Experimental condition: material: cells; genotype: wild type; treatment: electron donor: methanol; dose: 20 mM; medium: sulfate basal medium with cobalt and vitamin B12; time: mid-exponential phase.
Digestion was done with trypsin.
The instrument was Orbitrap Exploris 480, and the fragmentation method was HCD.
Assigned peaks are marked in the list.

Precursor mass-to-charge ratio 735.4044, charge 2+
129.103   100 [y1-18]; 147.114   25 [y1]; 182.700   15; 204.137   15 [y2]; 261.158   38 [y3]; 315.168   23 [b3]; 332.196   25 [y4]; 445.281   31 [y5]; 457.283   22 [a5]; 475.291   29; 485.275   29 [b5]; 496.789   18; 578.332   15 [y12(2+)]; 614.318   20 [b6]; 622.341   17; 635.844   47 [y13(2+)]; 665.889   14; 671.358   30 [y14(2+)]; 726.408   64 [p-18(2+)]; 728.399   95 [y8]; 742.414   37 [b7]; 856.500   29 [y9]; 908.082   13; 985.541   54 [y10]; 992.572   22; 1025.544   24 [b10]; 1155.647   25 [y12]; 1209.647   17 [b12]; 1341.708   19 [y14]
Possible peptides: {"KADGIEKPADLAGGK": "secure, 99%"}
PTMs: none
Error: +3.9 ppm
Intensity explained: 86%
Cleavages seen: 11 of 14
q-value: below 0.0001
Order not shown by the fragments: G4-I5, P8-D10